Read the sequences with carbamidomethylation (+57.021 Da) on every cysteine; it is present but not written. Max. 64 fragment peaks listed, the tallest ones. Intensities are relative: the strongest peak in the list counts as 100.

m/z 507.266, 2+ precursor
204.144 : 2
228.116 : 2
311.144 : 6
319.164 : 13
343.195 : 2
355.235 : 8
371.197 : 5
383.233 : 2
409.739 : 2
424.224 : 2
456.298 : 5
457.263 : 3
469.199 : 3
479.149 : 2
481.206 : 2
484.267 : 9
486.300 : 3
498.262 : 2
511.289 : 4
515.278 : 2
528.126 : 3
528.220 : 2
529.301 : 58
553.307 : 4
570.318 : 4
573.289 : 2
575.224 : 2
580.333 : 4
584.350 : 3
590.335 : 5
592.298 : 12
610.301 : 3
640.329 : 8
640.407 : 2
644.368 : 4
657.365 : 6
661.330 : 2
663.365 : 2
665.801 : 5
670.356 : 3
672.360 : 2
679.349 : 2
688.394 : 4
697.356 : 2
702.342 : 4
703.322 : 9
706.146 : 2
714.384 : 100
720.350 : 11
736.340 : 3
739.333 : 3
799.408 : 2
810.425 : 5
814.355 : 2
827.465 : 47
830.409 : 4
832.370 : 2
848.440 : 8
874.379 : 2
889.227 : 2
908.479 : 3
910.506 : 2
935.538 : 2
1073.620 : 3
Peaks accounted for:
319.164: y3 +DGK
529.301: y5 +PI
657.365: y6 +Q
714.384: y7 +G
827.465: y8 +L
511.289: y5-H2O
640.329: y6-NH3
697.356: y7-NH3
498.262: prec-H2O 2+
Plausible peptides:
  DALGQPIDGK (high, 99%)
Formula: C43H72N12O16
Explained intensity: 55%
Bonds covered: 5 of 9
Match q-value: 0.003
Protein match: ATP synthase subunit alpha (atp1, A0A222AK68)
Position in protein: 107-116
Specificity: one end was not made by the enzyme
Stretches of unproven order: D1-A2, P6-I7, D8-K10

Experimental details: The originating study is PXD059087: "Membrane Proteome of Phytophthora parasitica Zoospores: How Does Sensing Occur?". In terms of species, the sample is from Phytophthora nicotianae. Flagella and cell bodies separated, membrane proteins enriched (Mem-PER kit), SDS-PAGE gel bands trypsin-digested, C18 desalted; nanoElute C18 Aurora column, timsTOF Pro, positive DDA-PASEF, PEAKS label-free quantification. Recorded for this sample: material: zoospore flagella membrane fraction; time: zoospore stage; medium: V8 liquid medium, then 2% water agar for 7 days, zoospores released in water; extract: membrane-enriched (Mem-PER), SDS-PAGE gel band in-gel tryptic digest. Digestion: trypsin. For these measurements the instrument was timsTOF Pro.